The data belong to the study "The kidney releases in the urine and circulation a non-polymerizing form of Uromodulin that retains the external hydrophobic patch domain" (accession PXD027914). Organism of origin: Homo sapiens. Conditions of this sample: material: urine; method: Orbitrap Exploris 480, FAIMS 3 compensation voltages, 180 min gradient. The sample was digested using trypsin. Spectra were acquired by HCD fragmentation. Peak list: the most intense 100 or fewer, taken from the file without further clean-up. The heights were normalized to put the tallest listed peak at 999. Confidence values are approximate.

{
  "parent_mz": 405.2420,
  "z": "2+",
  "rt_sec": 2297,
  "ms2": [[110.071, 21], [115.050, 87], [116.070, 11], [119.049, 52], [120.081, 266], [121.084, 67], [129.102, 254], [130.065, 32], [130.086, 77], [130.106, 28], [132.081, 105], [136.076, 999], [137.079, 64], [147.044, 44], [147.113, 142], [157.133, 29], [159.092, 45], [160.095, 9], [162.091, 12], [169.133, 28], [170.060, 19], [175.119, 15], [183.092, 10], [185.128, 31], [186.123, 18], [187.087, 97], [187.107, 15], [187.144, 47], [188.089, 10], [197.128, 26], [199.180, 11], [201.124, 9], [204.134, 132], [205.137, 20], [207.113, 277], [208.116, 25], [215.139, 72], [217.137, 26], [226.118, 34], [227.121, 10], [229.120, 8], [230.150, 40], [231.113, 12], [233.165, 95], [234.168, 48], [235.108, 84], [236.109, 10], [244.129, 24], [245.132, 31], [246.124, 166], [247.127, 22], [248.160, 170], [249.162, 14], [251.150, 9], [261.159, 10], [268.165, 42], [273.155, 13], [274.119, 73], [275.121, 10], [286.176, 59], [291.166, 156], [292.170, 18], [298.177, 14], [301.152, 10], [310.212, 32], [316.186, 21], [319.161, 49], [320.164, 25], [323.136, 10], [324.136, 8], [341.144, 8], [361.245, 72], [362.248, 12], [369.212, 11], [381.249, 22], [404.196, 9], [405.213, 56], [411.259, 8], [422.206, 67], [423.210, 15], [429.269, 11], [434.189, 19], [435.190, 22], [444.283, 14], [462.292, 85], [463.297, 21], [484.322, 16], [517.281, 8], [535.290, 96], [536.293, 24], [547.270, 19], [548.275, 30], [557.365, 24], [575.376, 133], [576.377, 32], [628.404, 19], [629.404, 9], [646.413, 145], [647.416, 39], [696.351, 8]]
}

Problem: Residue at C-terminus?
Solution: The residue is lysine (K).

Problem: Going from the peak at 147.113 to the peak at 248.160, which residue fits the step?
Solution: That is a gap of 101.047, so it matches threonine (T) (residue mass 101.048).

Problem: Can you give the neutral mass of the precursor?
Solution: Take the m/z, subtract 1.00728, multiply what remains by 2, and you get 808.469 Da.

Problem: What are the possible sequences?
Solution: YALTLTK
Assignment confidence: 0.99

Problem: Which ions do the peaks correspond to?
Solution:
- y1-18, 129.102
- y1-17, 130.086
- y1-18 iso1, 130.106
- imm Y, 136.076
- imm Y iso1, 137.079
- y1, 147.113
- int. AL-28, 157.133
- int. AL, 185.128
- int. LT-28, 187.144
- int. LT-18, 197.128
- a2, 207.113
- a2 iso1, 208.116
- int. LT, 215.139
- y2-18, 230.150
- b2, 235.108
- b2 iso1, 236.109
- y2, 248.160
- y2 iso1, 249.162
- int. ALT-18, 268.165
- int. ALT, 286.176
- int. TLT-18, 298.177
- int. TLT, 316.186
- y3, 361.245
- y3 iso1, 362.248
- int. LTLT, 429.269
- y4-18, 444.283
- y4, 462.292
- y4 iso1, 463.297
- y5-18, 557.365
- y5, 575.376
- y5 iso1, 576.377
- y6-18, 628.404
- y6-18 iso1, 629.404
- y6, 646.413
- y6 iso1, 647.416

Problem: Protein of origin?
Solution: Complement C4-A (C4A, P0C0L4), residues 1198 to 1204 (shared; other genes: 1).

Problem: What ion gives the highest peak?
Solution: At m/z 136.076 the ion is imm Y, which denotes the immonium ion of tyrosine.

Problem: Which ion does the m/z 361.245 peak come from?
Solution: The signal at m/z 361.245 is annotated y3: the last 3 residues (LTK), charge 1+.

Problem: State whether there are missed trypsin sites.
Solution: No.